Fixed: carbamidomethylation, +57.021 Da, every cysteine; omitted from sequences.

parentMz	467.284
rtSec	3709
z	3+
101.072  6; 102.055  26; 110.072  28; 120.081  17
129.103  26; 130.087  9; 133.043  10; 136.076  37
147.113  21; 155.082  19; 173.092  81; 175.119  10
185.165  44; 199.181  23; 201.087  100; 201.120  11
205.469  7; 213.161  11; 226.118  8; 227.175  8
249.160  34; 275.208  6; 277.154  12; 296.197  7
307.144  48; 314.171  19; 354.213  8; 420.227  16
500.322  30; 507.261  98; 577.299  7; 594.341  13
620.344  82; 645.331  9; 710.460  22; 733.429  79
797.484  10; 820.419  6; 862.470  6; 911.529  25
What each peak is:
185.17	a2
136.08	Imm-Y
500.32	y4
129.10	y1-H2O
911.53	y8
710.46	y6
147.11	y1
594.34	y10^2
213.16	b2
797.48	y7
130.09	y1-NH3
354.21	PQK internal
101.07	Imm-Q
275.21	y2
Putative IDs:
1. VIYINSPLPQKK (confidence 0.99)
Modified residues: none; Backbone bonds with an ion: 7 of 11; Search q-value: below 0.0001; Protein: Little elongation complex subunit 2 (ICE2, Q659A1); Measured neutral mass: 1398.830 Da

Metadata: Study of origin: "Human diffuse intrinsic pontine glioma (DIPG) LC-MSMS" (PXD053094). The sample originates from Homo sapiens. Sample details: material: anti-Flag immunoprecipitate from whole-cell lysate; extract: Flag affinity pull-down, SDS-PAGE gel bands. Protein digestion was performed with trypsin. Acquisition: HCD on Q Exactive HF.